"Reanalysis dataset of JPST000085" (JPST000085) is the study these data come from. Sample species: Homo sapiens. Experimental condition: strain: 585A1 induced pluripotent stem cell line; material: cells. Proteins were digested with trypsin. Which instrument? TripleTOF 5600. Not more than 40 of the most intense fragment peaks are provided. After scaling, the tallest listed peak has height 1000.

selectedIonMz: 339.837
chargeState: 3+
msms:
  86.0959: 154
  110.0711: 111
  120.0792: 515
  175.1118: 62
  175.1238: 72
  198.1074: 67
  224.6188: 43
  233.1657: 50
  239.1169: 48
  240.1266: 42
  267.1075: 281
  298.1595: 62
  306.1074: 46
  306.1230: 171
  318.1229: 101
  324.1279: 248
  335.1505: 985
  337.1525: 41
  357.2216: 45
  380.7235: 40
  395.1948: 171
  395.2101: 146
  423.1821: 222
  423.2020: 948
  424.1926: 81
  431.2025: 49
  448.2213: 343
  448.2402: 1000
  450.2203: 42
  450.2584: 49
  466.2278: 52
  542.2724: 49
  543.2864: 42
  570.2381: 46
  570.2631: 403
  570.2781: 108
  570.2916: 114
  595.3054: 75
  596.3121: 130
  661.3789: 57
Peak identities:
335.1505,y2+ +C[Carbamidomethyl]R
448.2402,y3+ +I
224.6188,y3++
595.3054,y4+ +F
298.1595,y4++
267.1075,b2+ +HE
324.1279,b3+ +G
423.2020,b4+ +V
570.2631,b5+ +F
318.1229,y2-NH3+
431.2025,y3-NH3+
306.1230,b3-H2O+
239.1169,a2+
542.2724,a5+
86.0959,Imm-L/I
110.0711,Imm-H
120.0792,Imm-F
Sequences that fit: {"HEGVFIC[Carbamidomethyl]R": "99%"}
Mods: carbamidomethylation on C7
Formula: C44H68N14O12S
Calculated monoisotopic mass: 1016.4862 Da
Explained intensity: 72%
Bonds covered: 5 of 7
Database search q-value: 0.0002
Source protein: rRNA 2'-O-methyltransferase fibrillarin (FBL, P22087)
Organism: Homo sapiens
Observed mass: 1016.489 Da
Residues whose order the peaks leave open: H1-E2, C7-R8